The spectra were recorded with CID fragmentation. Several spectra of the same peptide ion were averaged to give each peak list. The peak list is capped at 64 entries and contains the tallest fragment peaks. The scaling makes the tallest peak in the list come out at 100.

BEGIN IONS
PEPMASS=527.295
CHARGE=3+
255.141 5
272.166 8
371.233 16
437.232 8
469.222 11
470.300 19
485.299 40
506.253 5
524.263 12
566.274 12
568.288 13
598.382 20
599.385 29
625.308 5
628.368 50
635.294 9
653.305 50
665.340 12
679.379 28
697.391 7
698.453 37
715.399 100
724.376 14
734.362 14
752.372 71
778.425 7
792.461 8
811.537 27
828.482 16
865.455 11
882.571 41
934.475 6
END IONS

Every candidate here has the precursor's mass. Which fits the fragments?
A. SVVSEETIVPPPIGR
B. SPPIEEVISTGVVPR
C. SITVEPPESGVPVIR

Answer B: SPPIEEVISTGVVPR.

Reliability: 99%
Fragment ions: y2-NH3 at 255.141, y2 at 272.166, y3 at 371.233, int PPIE at 437.232, int PIEE at 469.222, y4 at 470.300, b5-H2O at 506.253, b5 at 524.263, int PPIEE at 566.274, int PIEEV at 568.288, a6 at 625.308, y6 at 628.368, b6-H2O at 635.294, b6 at 653.305, int PPIEEV at 665.340, y7-H2O at 697.391, y7 at 715.399, a7 at 724.376, b7-H2O at 734.362, b7 at 752.372, y8 at 828.482, b8 at 865.455, b9-H2O at 934.475